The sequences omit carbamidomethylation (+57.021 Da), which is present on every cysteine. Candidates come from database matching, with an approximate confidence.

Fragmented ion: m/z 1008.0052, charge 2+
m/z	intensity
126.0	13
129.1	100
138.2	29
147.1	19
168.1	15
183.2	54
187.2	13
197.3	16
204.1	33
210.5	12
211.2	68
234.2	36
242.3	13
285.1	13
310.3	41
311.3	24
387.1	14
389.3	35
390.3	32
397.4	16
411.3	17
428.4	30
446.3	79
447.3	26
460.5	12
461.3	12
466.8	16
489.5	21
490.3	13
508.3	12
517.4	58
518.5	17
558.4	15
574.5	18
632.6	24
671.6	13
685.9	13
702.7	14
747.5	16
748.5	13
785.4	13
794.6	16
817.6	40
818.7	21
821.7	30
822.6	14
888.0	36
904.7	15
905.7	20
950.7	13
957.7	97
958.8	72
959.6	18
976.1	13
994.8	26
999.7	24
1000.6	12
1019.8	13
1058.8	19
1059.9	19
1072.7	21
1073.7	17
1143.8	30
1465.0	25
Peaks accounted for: 147.1 = y1 | 234.2 = y2 | 242.3 = b2 | 428.4 = y4-18 | 446.3 = y4 | 447.3 = y4 13C | 517.4 = y5 | 518.5 = y5 13C | 632.6 = y6 | 747.5 = y7 | 957.7 = y9 | 958.8 = y9 13C | 1058.8 = b10 | 1072.7 = y10 | 1073.7 = y10 13C | 1143.8 = y11 | 1465.0 = y14
Candidate: KIPIVSSM[Oxidation]ADPLDDAPDSK [near certain]
Modified residues: oxidation on M8
Molecular formula: C86H143N21O32S
Monoisotopic mass: 2013.9929 Da
Matched intensity: 36%
Bond coverage: 11 of 18
Source protein: Na(+)/H(+) exchange regulatory cofactor NHE-RF3 (PDZK1, A0A4X1SL02)
Order not fixed by the main ion series: K1-I2, P3-V5, S6-M8, P11-L12, P16-D17

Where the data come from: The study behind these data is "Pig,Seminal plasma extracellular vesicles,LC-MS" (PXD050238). The specimen is from Sus scrofa domesticus. The sample: strain: Yorkshire; material: seminal plasma extracellular vesicles; extract: ultracentrifugation-isolated vesicles, urea lysis, FASP trypsin digest. Protease: trypsin. MS2 spectra: HCD, acquired on Orbitrap Fusion. Fragment tolerance: 0.5 m/z.